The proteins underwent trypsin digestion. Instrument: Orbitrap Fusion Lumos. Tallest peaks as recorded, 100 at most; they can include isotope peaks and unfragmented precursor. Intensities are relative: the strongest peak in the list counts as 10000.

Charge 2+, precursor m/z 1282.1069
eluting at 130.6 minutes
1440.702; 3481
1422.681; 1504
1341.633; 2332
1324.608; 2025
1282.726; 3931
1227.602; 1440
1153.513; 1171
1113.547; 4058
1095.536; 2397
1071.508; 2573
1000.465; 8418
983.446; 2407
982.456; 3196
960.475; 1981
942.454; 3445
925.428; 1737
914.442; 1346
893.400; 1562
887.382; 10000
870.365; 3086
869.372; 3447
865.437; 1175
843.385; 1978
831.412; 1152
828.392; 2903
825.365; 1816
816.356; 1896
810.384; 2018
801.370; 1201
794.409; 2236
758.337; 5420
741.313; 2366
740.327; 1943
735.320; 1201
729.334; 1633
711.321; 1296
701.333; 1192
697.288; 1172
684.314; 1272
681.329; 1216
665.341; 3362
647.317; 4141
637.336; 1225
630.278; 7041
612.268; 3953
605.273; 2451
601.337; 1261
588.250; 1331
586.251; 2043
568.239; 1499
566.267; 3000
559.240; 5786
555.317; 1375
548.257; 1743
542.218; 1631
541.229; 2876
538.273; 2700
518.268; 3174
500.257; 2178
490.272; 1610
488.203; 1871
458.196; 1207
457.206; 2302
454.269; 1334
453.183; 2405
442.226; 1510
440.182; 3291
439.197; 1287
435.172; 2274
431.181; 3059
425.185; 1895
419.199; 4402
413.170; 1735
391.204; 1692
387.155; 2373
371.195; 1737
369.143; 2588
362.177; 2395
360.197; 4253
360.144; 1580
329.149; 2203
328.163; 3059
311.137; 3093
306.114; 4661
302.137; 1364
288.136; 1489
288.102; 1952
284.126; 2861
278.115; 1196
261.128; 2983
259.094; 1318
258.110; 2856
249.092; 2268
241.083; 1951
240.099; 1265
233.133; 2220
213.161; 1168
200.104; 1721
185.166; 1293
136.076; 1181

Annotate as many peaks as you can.
302.137 [b3 +ATE]; 431.181 [b4 +E]; 559.240 [b5 +Q]; 630.278 [b6 +A]; 758.337 [b7 +Q]; 887.382 [b8 +E]; 1000.465 [b9 +L]; 1113.547 [b10 +L]; 1227.602 [b11 +N]; 1341.633 [b12 +N]; 1440.702 [b13 +V]; 681.329 [y6-H2O]; 284.126 [b3-H2O]; 413.170 [b4-H2O]; 541.229 [b5-H2O]; 542.218 [b5-NH3]; 612.268 [b6-H2O]; 740.327 [b7-H2O]; 741.313 [b7-NH3]; 869.372 [b8-H2O]; 982.456 [b9-H2O]; 983.446 [b9-NH3]; 1095.536 [b10-H2O]; 1324.608 [b12-NH3]; 288.102 [int. GTM(ox)-H2O]; 306.114 [int. GTM(ox)]; 311.137 [int. EQA-H2O]; 328.163 [int. QAQ]; 329.149 [int. EQA]; 360.144 [int. TEE]; 360.197 [int. M(ox)LV]; 362.177 [int. TM(ox)L]; 369.143 [int. EEQ-H2O]; 371.195 [int. QEL]; 387.155 [int. EEQ]; 419.199 [int. GTM(ox)L]; 425.185 [int. NYF]; 453.183 [int. FGTM(ox)]; 457.206 [int. EQAQ]; 488.203 [int. TEEQ]; 136.076 [immonium Y]

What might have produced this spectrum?
ATEEQAQELLNNVNYFGTM(ox)LVY (0.99)

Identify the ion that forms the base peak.
The identity of the m/z 887.382 peak is b8: the first 8 residues (ATEEQAQE), charge 1+.